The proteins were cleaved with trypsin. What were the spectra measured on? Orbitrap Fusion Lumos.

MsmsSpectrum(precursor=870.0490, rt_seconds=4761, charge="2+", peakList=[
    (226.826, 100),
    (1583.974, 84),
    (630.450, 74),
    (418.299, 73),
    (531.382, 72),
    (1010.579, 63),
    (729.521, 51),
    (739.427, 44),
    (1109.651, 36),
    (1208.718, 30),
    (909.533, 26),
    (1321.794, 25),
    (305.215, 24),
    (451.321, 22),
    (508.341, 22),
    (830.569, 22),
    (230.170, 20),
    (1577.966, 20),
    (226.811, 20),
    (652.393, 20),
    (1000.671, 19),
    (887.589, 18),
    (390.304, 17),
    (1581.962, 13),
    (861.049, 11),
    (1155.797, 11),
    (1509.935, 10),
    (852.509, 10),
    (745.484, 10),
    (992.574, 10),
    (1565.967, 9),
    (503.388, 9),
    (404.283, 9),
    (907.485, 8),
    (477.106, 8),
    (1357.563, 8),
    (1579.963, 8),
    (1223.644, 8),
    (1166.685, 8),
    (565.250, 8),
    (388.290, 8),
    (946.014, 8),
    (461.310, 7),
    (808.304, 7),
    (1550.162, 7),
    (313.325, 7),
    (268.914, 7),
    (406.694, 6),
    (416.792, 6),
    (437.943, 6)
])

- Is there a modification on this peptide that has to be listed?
  Yes. Mods: a TMTpro tag on the N-terminus and a TMTpro tag on K12.

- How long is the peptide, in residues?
  Its length is 12 residues.

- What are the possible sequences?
  [TMTpro]-LIVVTGLSGSGK[TMTpro]
Reliability: 0.99

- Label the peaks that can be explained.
  451.321: y1 +K[TMTpro] | 508.341: y2 +G | 652.393: y4 +GS | 739.427: y5 +S | 852.509: y6 +L | 909.533: y7 +G | 1010.579: y8 +T | 1109.651: y9 +V | 1208.718: y10 +V | 1321.794: y11 +I | 418.299: b1 +[TMTpro]-L | 531.382: b2 +I | 630.450: b3 +V | 729.521: b4 +V | 830.569: b5 +T | 887.589: b6 +G | 1000.671: b7 +L | 992.574: y8-H2O | 390.304: a1 | 503.388: a2 | 861.049: precursor-H2O++ | 305.215: tag ion

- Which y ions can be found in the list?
  y1, y2, y4, y5, y6, y7, y8, y9, y10 and y11.

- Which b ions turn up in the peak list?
  b1, b2, b3, b4, b5, b6 and b7.